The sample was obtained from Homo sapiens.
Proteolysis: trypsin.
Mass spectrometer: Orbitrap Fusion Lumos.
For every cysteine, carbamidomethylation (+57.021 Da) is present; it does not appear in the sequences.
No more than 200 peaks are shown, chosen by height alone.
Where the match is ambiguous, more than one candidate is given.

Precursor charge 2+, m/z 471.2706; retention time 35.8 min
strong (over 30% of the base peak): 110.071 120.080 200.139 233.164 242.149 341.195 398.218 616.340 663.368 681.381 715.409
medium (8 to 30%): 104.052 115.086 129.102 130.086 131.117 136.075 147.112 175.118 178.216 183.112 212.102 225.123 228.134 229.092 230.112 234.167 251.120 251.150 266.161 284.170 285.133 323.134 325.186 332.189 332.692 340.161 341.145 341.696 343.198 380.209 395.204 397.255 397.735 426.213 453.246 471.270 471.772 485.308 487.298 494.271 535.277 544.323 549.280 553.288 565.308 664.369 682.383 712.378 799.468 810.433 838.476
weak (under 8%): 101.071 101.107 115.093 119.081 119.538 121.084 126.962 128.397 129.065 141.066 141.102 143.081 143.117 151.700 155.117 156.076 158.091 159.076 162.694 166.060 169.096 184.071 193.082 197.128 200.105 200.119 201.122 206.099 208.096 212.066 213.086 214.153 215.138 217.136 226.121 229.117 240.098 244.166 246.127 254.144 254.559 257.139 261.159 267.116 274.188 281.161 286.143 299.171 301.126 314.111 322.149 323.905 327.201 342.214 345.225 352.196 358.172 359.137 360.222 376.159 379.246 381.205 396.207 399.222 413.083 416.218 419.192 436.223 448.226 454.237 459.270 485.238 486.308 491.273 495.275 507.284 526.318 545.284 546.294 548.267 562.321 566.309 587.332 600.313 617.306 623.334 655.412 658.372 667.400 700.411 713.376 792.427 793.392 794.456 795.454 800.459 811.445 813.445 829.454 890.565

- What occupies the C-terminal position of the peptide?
  Residue: lysine (K).

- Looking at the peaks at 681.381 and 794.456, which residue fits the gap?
  Subtraction gives 113.075, which matches the residue mass of leucine or isoleucine (L/I) (113.084).

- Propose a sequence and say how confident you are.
  FIHFLHK, 0.99

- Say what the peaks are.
  147.112: y1, 284.170: y2, 397.255: y3, 544.323: y4, 681.381: y5, 341.195: y5++, 794.456: y6, 397.735: y6++, 261.159: b2, 398.218: b3, 545.284: b4, 658.372: b5, 129.102: y1-H2O, 130.086: y1-NH3, 266.161: y2-H2O, 379.246: y3-H2O, 380.209: b3-H2O, 233.164: a2, 471.270: parent++, 535.277: internal HFLH, 101.107: imm(K), 110.071: imm(H), 120.080: imm(F), 121.084: imm(F) 13C, 234.167: a2 13C, 341.696: y5++ 13C, 399.222: b3 13C, 471.772: parent++ 13C, 682.383: y5 13C, 795.454: y6 13C
Likely also present: NNFAVGYR [z=2] - 175.118: y1, 229.092: b2, 376.159: b3, 395.204: y3, 494.271: y4, 565.308: y5, 712.378: y6